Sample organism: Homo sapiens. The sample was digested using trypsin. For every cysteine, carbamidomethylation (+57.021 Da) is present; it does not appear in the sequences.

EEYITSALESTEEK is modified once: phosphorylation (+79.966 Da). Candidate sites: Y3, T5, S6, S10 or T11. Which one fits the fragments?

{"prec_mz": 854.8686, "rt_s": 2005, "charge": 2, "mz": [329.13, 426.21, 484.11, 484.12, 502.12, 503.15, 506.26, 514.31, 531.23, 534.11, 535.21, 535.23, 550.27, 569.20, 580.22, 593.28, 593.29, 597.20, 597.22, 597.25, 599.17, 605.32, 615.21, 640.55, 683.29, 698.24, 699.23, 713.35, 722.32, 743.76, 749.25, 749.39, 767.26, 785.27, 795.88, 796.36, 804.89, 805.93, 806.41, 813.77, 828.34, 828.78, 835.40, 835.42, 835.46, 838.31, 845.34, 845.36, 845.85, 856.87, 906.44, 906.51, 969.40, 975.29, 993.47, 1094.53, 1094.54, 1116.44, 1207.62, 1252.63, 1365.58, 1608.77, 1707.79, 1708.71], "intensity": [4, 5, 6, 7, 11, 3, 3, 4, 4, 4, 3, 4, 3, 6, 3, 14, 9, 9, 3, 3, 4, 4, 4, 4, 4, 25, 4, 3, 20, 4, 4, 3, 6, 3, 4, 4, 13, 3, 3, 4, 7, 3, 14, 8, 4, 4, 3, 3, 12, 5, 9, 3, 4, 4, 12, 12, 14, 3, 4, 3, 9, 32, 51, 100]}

What is seen for b3 at 502.12, b4 at 615.21 and y10 at 1094.53 fits Y3 and does not fit T5. b3 at 502.12, y9 at 993.47 and y10 at 1094.53: consistent with Y3, not with S6. Y3, not S10, is consistent with y5 at 593.28, y6 at 722.32 and y7 at 835.40. The modification is located at Y3, i.e. EEY[Phospho]ITSALESTEEK.

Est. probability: 99%
Matched peaks:
- 484.11: b3-H2O
- 502.12: b3
- 593.28: y5
- 597.20: b4-H2O
- 615.21: b4
- 698.24: b5-H2O
- 722.32: y6
- 785.27: b6-H2O
- 835.40: y7
- 845.85: parent-H2O 2+
- 906.44: y8
- 969.40: b8-H2O
- 993.47: y9
- 1094.53: y10
- 1116.44: b9
- 1207.62: y11
- 1708.71: parent